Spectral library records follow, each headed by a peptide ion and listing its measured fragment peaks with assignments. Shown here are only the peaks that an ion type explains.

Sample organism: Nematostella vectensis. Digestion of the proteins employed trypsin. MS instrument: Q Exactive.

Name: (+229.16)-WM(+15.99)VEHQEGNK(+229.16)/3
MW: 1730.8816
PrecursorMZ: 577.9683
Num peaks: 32
101.07 13 Q immonium
102.06 8 E immonium
110.07 100 H immonium
230.11 2 internal QE-CO
230.17 42 cleaved tag
258.11 2 internal QE
266.12 6 internal HQ
376.27 15 y1
388.25 15 a1
416.25 8 b1
473.29 2 y2-NH3
490.32 8 y2
499.29 8 b2-CH4SO
547.34 35 y3
563.28 3 b2
598.35 10 b3-CH4SO
634.36 5 a3
658.37 5 y4-H2O
662.35 8 b3
676.38 29 y4
727.39 32 b4-CH4SO
763.40 2 a4
786.43 12 y5-H2O
787.41 10 y5-NH3
791.39 16 b4
804.44 11 y5
864.45 19 b5-CH4SO
900.46 7 a5
928.45 11 b5
941.50 9 y6
992.51 10 b6-CH4SO
1056.51 4 b6
Chance of being right: 99%